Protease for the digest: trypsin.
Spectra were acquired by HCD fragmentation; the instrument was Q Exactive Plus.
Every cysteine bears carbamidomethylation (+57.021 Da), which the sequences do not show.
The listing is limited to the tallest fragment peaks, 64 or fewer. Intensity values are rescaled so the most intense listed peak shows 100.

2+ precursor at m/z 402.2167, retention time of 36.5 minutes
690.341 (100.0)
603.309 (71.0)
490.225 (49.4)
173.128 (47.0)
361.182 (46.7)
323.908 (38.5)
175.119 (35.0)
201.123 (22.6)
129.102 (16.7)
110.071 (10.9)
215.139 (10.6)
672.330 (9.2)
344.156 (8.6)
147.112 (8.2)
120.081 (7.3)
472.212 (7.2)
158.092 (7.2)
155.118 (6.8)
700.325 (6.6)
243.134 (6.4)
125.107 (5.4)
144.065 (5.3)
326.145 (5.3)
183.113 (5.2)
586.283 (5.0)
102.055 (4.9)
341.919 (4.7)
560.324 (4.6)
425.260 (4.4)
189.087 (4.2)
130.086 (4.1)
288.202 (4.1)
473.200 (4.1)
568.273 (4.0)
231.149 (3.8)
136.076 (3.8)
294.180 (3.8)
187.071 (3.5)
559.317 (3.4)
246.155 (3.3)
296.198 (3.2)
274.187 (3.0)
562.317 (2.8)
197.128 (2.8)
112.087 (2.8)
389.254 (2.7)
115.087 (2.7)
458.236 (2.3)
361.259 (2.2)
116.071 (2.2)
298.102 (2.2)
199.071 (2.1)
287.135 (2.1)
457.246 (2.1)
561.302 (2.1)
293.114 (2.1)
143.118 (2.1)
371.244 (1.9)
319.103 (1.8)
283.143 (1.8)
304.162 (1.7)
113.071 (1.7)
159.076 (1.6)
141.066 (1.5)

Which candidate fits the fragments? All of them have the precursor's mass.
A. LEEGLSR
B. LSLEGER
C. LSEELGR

Choice B (LSLEGER). The b and y ion matches total 4 for A, 7 for B and 4 for C.

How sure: secure
Interpreted peaks:
175.119	y1
304.162	y2
361.182	y3
490.225	y4
603.309	y5
690.341	y6
201.123	b2
158.092	y1-NH3
287.135	y2-NH3
344.156	y3-NH3
472.212	y4-H2O
473.200	y4-NH3
586.283	y5-NH3
672.330	y6-H2O
183.113	b2-H2O
296.198	b3-H2O
173.128	a2
159.076	int(EG-CO)
187.071	int(EG)
215.139	int(LE-CO)
243.134	int(LE)
102.055	imm(E)
112.087	imm(R-NH3)